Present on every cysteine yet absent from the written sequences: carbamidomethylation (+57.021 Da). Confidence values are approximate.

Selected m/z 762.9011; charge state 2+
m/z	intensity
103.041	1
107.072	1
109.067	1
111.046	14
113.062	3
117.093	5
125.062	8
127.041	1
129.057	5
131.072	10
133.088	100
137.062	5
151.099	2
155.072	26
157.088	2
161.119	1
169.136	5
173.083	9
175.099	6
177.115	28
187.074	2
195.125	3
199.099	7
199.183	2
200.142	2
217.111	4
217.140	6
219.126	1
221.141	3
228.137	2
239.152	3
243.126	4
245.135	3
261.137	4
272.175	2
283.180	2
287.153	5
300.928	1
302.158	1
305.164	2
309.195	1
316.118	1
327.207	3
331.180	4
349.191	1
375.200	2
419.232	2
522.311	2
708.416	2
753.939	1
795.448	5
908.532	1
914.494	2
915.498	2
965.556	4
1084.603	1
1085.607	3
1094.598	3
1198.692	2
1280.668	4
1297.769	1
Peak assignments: 522.31 [y4], 708.42 [y6], 795.45 [y7], 908.53 [y8], 965.56 [y9], 1094.60 [y10], 1280.67 [y12], 245.14 [b2], 302.16 [b3], 217.14 [a2]
Candidates, best first:
1. LMGEEGLSSVFVTR, probability 90%
Modifications: none
Share of listed intensity explained: 9%
Backbone bonds with an ion: 8 of 13
From protein: Quaternary amine transport ATP-binding protein (opuAA, A0A1D2KA31)
Measured neutral mass: 1523.788 Da

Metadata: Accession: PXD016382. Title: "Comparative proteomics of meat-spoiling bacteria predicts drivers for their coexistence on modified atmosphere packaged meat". Sample details: material: bacterial cells; medium: meat simulation medium; time: exponential growth phase. The digestion used trypsin. MS/MS on Q Exactive HF-X, fragmentation by HCD.